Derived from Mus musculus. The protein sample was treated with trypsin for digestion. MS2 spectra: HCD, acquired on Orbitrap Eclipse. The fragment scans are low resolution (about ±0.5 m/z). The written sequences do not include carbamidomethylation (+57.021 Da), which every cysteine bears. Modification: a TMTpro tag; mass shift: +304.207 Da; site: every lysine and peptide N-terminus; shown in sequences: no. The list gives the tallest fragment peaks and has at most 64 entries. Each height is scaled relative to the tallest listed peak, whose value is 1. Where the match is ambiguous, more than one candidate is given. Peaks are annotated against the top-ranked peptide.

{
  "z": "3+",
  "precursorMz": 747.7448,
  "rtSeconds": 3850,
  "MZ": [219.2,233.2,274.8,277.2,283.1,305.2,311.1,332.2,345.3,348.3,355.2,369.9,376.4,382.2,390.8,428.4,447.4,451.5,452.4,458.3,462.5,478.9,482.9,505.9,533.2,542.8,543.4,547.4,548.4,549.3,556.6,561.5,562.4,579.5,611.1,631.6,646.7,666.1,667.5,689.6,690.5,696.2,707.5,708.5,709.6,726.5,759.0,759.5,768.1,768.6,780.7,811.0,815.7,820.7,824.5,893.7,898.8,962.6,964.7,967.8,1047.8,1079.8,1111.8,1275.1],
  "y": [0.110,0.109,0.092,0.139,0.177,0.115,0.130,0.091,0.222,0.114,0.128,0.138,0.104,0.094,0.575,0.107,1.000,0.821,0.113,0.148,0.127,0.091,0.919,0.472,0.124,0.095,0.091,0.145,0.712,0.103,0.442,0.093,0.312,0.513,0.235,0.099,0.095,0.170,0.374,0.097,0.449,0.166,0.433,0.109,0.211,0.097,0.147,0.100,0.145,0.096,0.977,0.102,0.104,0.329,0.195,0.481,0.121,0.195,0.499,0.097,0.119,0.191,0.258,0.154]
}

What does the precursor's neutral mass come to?
Neutral mass = 3 × (m/z − 1.00728) = 2240.213 Da.

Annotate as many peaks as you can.
| m/z | ion |
|---|---|
| 451.5 | y1 +K |
| 579.5 | y2 +Q |
| 707.5 | y3 +Q |
| 820.7 | y4 +I |
| 967.8 | y5 +F |
| 562.4 | b2 +EQ |
| 709.6 | b3 +F |
| 893.7 | b5 +AL |
| 447.4 | b5++ |
| 964.7 | b6 +A |
| 482.9 | b6++ |
| 1111.8 | b7 +M[Oxidation] |
| 556.6 | b7++ |
| 768.1 | b10++ +YFI |
| 561.5 | y2-H2O |
| 689.6 | y3-H2O |
| 452.4 | y1 isotope |
| 708.5 | y3 isotope |

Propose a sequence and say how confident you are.
#1 EQFALAM[Oxidation]YFIQQK, 99%

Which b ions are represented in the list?
b2, b3, b5, b6, b7 and b10.

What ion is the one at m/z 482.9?
At m/z 482.9: b6++, corresponding to the first 6 residues (EQFALA), charge 2+.